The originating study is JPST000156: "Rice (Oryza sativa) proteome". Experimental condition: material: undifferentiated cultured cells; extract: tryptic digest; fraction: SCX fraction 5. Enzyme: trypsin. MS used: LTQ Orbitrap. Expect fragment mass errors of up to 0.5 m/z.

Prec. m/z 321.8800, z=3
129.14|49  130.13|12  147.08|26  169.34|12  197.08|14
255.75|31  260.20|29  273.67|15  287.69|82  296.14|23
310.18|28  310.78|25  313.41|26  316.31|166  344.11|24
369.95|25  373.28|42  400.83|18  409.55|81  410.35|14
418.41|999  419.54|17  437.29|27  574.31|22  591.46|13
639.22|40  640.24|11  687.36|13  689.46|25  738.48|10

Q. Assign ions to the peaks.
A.
* 129.14 = y1-H2O
* 147.08 = y1
* 255.75 = y4 2+
* 260.20 = y2
* 296.14 = b5 2+
* 316.31 = precursor-H2O 3+
* 369.95 = y6 2+
* 373.28 = y3
* 409.55 = b7 2+ or y7-H2O 2+
* 418.41 = y7 2+
* 437.29 = b4-NH3
* 574.31 = b5-NH3
* 639.22 = y5
* 640.24 = y5 13C
* 738.48 = y6

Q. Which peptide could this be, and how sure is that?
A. KPVEHLLK (0.99)

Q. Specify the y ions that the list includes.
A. y1, y2, y3, y4, y5, y6 and y7.

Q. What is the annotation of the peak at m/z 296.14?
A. The ion observed at m/z 296.14 is b5 2+. It represents the first 5 residues (KPVEH), charge 2+.

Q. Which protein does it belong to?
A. Mitochondrial processing peptidase (Os01g0191500, A0A8J8Y727), residues 452 to 459.